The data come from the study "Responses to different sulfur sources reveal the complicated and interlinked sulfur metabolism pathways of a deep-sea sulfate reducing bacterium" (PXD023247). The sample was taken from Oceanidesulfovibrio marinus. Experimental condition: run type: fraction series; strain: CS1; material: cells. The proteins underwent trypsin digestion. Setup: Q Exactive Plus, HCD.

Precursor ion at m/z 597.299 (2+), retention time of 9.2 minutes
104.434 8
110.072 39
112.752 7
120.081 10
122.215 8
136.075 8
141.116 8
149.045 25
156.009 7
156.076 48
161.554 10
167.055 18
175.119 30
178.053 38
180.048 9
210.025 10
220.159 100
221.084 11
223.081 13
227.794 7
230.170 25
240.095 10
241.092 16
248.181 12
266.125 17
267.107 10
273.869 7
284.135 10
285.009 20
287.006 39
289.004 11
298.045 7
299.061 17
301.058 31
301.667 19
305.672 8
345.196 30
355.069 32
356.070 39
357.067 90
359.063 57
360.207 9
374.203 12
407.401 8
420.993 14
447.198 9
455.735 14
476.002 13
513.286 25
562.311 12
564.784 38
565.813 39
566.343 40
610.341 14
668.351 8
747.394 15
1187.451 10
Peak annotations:
156.076	y1 +H
284.135	y2 +Q
447.198	y3 +Y
345.196	b1 +[TMT6plex]-D
513.286	b3 +PA
610.341	b4 +P
747.394	b5 +H
374.203	b5++
455.735	b6++ +Y
266.125	y2-H2O
267.107	y2-NH3
110.072	H immonium
136.075	Y immonium
230.170	cleaved tag
Peptide matches:
1) [TMT6plex]-DPAPHYQH, almost certain
Theoretical neutral mass: 1192.5828 Da | Share of listed intensity explained: 23% | Precursor neutral mass: 1192.583 Da | Cleavage: one end was not made by the enzyme | Order not fixed by the main ion series: P2-A3